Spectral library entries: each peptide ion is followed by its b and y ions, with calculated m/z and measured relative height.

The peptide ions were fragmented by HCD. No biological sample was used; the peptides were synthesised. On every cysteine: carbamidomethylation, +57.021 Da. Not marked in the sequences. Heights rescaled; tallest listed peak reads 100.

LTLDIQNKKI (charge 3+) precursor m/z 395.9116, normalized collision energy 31
(132.102,22) [y1]|(215.139,64) [b2]|(260.197,27) [y2]|(315.700,11) [y5^2]|(372.242,34) [y6^2]|(388.292,15) [y3]|(429.756,51) [y7^2]|(486.298,61) [y8^2]
(502.335,26) [y4]|(536.822,49) [y9^2]|(630.393,32) [y5]|(743.477,31) [y6]|(858.504,100) [y7]

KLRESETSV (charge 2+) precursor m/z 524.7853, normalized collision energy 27
(118.086,12) [y1]|(205.118,56) [y2]|(306.166,12) [y3]|(422.730,56) [b7^2]|(466.246,100) [b8^2]|(743.405,31) [b6]|(807.384,12) [y7]|(844.452,38) [b7]
(920.468,19) [y8]|(931.484,19) [b8]

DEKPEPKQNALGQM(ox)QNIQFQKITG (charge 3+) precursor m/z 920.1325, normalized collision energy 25
(177.087,17) [y2]|(290.171,8) [y3]|(373.172,17) [b3]|(418.266,33) [y4]|(546.325,17) [y5]|(569.280,8) [b10^2]|(599.267,33) [b5]|(625.822,25) [b11^2]
(693.393,25) [y6]|(718.362,8) [b13^2]|(726.369,8) [y12^2]|(791.880,17) [b14^2]|(821.452,25) [y7]|(824.415,25) [b7]|(855.909,17) [b15^2]|(912.931,25) [b16^2]
(969.473,50) [b17^2]|(1033.502,67) [b18^2]|(1048.579,8) [y9]|(1080.565,25) [y19^2]|(1107.036,25) [b19^2]|(1171.066,50) [b20^2]|(1193.613,100) [y21^2]|(1235.113,17) [b21^2]
(1250.638,8) [b11]

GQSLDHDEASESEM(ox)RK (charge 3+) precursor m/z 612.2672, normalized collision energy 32
(147.113,1) [y1]|(186.087,47) [b2]|(225.628,3) [y3^2]|(273.119,15) [b3]|(303.214,2) [y2]|(333.666,15) [y5^2]|(398.187,5) [y6^2]|(441.703,11) [y7^2]
(450.249,8) [y3]|(477.221,5) [y8^2]|(501.230,1) [b5]|(541.743,3) [y9^2]|(599.256,8) [y10^2]|(638.289,2) [b6]|(666.324,28) [y5]|(667.786,36) [y11^2]
(725.299,34) [y12^2]|(753.316,3) [b7]|(781.841,23) [y13^2]|(795.367,11) [y6]|(825.357,100) [y14^2]|(844.844,1) [b15^2]|(882.399,15) [y7]|(953.396,11) [b9]
(1040.428,3) [b10]|(1082.478,5) [y9]|(1169.471,2) [b11]|(1197.505,5) [y10]

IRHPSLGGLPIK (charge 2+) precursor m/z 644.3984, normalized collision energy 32
(147.113,32) [y1]|(260.197,10) [y2]|(270.192,13) [b2]|(357.250,71) [y3]|(407.251,10) [b3]|(409.735,26) [b8^2]|(466.277,45) [b9^2]|(514.804,26) [b10^2]
(571.346,6) [b11^2]|(584.377,6) [y6]|(704.420,6) [b6]|(818.463,23) [b8]|(881.545,16) [y9]|(931.547,100) [b9]|(1018.604,10) [y10]|(1141.684,16) [b11]

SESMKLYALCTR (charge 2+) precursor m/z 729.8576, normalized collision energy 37
(175.119,49) [y1]|(217.082,36) [b2]|(276.167,3) [y2]|(304.114,44) [b3]|(436.197,6) [y3]|(512.784,4) [y8^2]|(549.281,14) [y4]|(563.249,2) [b5]
(620.318,32) [y5]|(621.820,3) [y10^2]|(676.333,10) [b6]|(783.382,100) [y6]|(896.466,91) [y7]|(1024.561,43) [y8]|(1155.601,9) [y9]|(1242.633,9) [y10]
(1284.596,3) [b11]

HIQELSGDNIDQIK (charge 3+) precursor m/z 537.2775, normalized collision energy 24
(147.113,18) [y1]|(251.150,7) [b2]|(254.629,7) [b4^2]|(260.197,10) [y2]|(308.687,5) [y5^2]|(311.171,10) [b5^2]|(354.687,30) [b6^2]|(365.708,7) [y6^2]
(379.209,8) [b3]|(388.255,8) [y3]|(423.222,5) [y7^2]|(440.712,1) [b8^2]|(451.733,4) [y8^2]|(495.249,14) [y9^2]|(497.733,5) [b9^2]|(503.282,92) [y4]
(508.251,100) [b4]|(551.791,2) [y10^2]|(554.275,11) [b10^2]|(611.789,1) [b11^2]|(616.366,34) [y5]|(621.336,61) [b5]|(708.367,18) [b6]|(730.409,27) [y6]
(732.360,1) [b13^2]|(765.389,7) [b7]|(845.436,13) [y7]|(880.416,19) [b8]|(902.458,28) [y8]|(989.490,34) [y9]|(994.459,25) [b9]|(1350.628,1) [b12]

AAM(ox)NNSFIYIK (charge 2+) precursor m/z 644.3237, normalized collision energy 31
(143.081,23) [b2]|(147.113,76) [y1]|(260.197,53) [y2]|(290.117,20) [b3]|(404.160,4) [b4]|(423.260,100) [y3]|(518.203,6) [b5]|(536.344,26) [y4]
(573.287,20) [y9^2]|(605.235,1) [b6]|(608.805,6) [y10^2]|(683.413,25) [y5]|(752.303,3) [b7]|(770.445,48) [y6]|(865.387,3) [b8]|(884.488,36) [y7]
(998.531,71) [y8]|(1028.451,3) [b9]|(1145.566,13) [y9]

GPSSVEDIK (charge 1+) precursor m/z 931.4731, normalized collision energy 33
(147.113,33) [y1]|(155.081,24) [b2]|(242.114,36) [b3]|(260.197,84) [y2]|(329.146,31) [b4]|(375.224,56) [y3]|(428.214,30) [b5]|(504.266,98) [y4]
(557.257,25) [b6]|(603.335,38) [y5]|(672.284,100) [b7]|(690.367,34) [y6]|(777.399,14) [y7]|(785.368,32) [b8]|(874.452,8) [y8]

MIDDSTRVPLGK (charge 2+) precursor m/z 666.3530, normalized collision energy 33
(147.113,12) [y1]|(204.134,35) [y2]|(245.132,39) [b2]|(317.218,4) [y3]|(360.159,6) [b3]|(410.187,3) [b7^2]|(414.271,28) [y4]|(429.264,3) [y8^2]
(459.721,3) [b8^2]|(475.186,2) [b4]|(486.777,8) [y9^2]|(508.247,2) [b9^2]|(513.340,3) [y5]|(544.291,11) [y10^2]|(600.833,16) [y11^2]|(669.441,5) [y6]
(770.488,8) [y7]|(819.367,16) [b7]|(857.520,20) [y8]|(918.435,16) [b8]|(972.547,22) [y9]|(1015.488,2) [b9]|(1087.574,100) [y10]|(1128.572,17) [b10]
(1185.593,7) [b11]|(1200.658,11) [y11]